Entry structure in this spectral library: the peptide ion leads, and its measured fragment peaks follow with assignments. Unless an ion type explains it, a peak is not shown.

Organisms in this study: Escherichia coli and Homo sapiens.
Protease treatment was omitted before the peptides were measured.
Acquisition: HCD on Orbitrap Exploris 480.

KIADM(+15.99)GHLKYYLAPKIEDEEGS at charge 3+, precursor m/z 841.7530
136.0753 16 immonium Y
145.0607 43 y2-H2O
163.0714 56 y2
226.1551 36 internal-PK
242.1864 21 b2
245.0773 17 internal-ED
274.1023 15 y3-H2O
385.1882 17 b7²⁺
428.2502 31 b4
505.7760 31 b9²⁺
578.3030 20 b10-H2O²⁺
583.3068 22 internal-PKIED
587.3080 37 b10²⁺
668.8398 41 b11²⁺
712.3524 32 internal-PKIEDE
725.3803 39 b12²⁺
760.8984 63 b13²⁺
769.3666 39 b7
818.4468 26 b8-CH4SO
836.0876 18 parent-NH3³⁺
882.4488 43 b8
985.4469 20 y9-H2O
1003.4578 100 y9
1052.0466 17 b18²⁺
1074.4973 57 y10
1116.5841 20 b19²⁺
1141.5431 26 y20²⁺
1181.1005 21 b20²⁺
1187.5895 31 y11
1350.6458 27 y12
1456.7980 18 b13-CH4SO
1513.7000 27 y13
1520.7898 26 b13
How sure: 0.99